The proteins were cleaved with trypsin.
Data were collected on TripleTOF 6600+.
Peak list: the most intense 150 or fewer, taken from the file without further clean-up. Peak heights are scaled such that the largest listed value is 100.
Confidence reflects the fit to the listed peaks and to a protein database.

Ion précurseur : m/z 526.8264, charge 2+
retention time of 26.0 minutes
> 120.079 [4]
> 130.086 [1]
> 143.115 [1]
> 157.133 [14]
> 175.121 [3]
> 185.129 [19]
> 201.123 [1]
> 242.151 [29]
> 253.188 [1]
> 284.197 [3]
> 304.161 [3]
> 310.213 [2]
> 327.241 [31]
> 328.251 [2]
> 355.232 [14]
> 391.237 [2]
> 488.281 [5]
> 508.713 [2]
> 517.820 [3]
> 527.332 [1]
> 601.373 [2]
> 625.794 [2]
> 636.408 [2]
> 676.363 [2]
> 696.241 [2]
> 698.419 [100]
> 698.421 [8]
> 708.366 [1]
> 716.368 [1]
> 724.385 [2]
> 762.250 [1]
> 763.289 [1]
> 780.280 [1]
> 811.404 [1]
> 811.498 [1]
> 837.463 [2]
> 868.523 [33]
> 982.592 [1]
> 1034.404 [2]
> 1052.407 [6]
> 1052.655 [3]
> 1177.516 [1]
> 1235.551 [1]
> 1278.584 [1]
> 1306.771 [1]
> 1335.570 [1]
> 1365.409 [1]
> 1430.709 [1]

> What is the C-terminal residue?
R (arginine).

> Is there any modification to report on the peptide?
Modifications to report: none.

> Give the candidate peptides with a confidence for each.
ALGLPIAIER (confidence 0.99)

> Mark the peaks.
698.419 is y6, 868.523 is y8, 327.241 is a4, 242.151 is b3, 185.129 is b2, 157.133 is a2, 355.232 is b4, 488.281 is y4, 284.197 is internal-LGL, 304.161 is y2, 175.121 is y1, 517.820 is precursor-18(2+), 601.373 is y5, 636.408 is b7, 811.498 is y7

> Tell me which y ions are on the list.
y1, y2, y4, y5, y6, y7 and y8.

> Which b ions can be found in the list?
b2, b3, b4 and b7.

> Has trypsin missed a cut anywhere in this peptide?
No missed sites.

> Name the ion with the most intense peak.
m/z 698.419 represents y6, namely the last 6 residues (PIAIER), charge 1+.